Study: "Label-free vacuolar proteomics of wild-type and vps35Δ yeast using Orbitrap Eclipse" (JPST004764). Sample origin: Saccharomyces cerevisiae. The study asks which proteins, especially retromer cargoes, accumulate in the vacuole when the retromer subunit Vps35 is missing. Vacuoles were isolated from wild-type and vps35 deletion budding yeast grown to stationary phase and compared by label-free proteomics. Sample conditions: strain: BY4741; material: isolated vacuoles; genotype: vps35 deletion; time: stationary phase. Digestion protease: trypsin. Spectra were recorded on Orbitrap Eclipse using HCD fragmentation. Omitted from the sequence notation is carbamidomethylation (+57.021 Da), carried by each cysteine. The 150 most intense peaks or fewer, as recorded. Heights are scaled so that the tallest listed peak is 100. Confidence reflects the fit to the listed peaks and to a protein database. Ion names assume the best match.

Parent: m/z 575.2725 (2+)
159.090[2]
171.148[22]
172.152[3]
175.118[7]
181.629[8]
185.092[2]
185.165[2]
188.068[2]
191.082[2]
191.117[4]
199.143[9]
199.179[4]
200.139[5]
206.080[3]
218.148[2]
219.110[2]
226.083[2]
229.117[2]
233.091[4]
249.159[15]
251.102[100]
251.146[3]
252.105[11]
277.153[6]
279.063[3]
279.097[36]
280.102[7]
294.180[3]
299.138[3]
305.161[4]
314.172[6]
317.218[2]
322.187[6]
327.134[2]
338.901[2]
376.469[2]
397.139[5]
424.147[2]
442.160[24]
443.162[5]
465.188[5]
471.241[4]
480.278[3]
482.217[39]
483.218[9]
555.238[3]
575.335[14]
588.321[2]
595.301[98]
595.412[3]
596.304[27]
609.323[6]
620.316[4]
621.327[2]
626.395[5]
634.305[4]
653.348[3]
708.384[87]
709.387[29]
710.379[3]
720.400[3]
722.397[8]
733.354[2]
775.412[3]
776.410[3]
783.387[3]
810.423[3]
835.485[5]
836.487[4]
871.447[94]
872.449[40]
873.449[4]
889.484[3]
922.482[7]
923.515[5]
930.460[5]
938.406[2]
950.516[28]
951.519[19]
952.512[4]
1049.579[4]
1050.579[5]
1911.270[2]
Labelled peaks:
175.118: y(1)
322.187: y(2)
482.217: y(3)
595.301: y(4)
708.384: y(5)
871.447: y(6)
279.097: b(2)
442.160: b(3)
555.238: b(4)
305.161: y(2)-NH3
465.188: y(3)-NH3
424.147: b(3)-H2O
251.102: a(2)
249.159: int(YL-CO)
277.153: int(YL)
299.138: int(YY-CO)
327.134: int(YY)
252.105: a(2) isotope
280.102: b(2) isotope
443.162: b(3) isotope
483.218: y(3) isotope
596.304: y(4) isotope
709.387: y(5) isotope
872.449: y(6) isotope
873.449: y(6) 2nd isotope
First choice: DYYLICFR
Confidence in the match: very strong
PTMs: only the fixed ones; Molecular formula: C54H76N12O14S; Mass error: -1.8 ppm; Intensity explained: 70%; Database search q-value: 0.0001; From protein: Manganese resistance protein MNR2 (MNR2, P35724); Position in protein: 542-549; Taxon: Saccharomyces cerevisiae